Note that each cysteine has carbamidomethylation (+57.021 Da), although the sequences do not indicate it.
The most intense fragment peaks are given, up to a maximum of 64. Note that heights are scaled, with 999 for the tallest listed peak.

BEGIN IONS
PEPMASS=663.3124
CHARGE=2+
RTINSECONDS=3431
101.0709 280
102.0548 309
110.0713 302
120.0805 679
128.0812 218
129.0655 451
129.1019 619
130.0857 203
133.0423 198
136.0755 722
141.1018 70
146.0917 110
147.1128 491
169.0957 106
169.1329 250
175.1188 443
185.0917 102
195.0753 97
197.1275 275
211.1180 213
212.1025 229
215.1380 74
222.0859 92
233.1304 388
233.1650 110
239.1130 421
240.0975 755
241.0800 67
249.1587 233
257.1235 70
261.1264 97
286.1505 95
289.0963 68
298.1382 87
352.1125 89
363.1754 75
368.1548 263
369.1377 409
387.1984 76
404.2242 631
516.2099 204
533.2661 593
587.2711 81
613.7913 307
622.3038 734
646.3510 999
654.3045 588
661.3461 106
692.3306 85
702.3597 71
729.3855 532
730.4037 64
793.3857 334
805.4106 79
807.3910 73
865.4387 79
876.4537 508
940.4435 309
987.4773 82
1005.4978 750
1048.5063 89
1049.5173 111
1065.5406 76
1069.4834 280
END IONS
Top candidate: QQEFM[+15.9949]LETQR, 99%
Monoisotopic mass: 1324.6082 Da | Matched intensity: 54% | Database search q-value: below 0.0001 | Protein match: Plasminogen receptor (KT) (MEDL_8679, A0A8S3QFW2) | Taxon: Mytilus edulis | Observed mass: 1324.610 Da | Order not fixed by the main ion series: E3-F4, T8-Q9
Explained peaks: 175.12 -> y1; 404.22 -> y3; 533.27 -> y4; 646.35 -> y5; 793.39 -> y6; 257.12 -> b2; 286.15 -> y2-NH3; 387.20 -> y3-NH3; 729.39 -> y6-CH4SO; 876.45 -> y7-CH4SO; 1005.50 -> y8-CH4SO; 239.11 -> b2-H2O; 240.10 -> b2-NH3; 368.15 -> b3-H2O; 369.14 -> b3-NH3; 516.21 -> b4-NH3; 101.07 -> a1; 654.30 -> p-H2O++; 233.13 -> int M[+15.9949]L-CO; 261.13 -> int M[+15.9949]L; 102.05 -> immonium E; 120.08 -> immonium F

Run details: The analysed material came from Mytilus edulis. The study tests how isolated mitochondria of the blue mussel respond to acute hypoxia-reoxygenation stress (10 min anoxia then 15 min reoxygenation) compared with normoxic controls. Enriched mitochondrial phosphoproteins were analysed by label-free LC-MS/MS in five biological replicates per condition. Digestive gland mitochondria; Pro-Q Diamond phosphoprotein enrichment; short SDS-PAGE, in-gel reduction, alkylation, trypsin digestion, StageTip cleanup; nano-LC reversed phase ESI-MS/MS on Q Exactive Plus, label-free. The sample: material: digestive gland mitochondria; extract: phosphoprotein enrichment; treatment: normoxic control. Digestion protease: trypsin.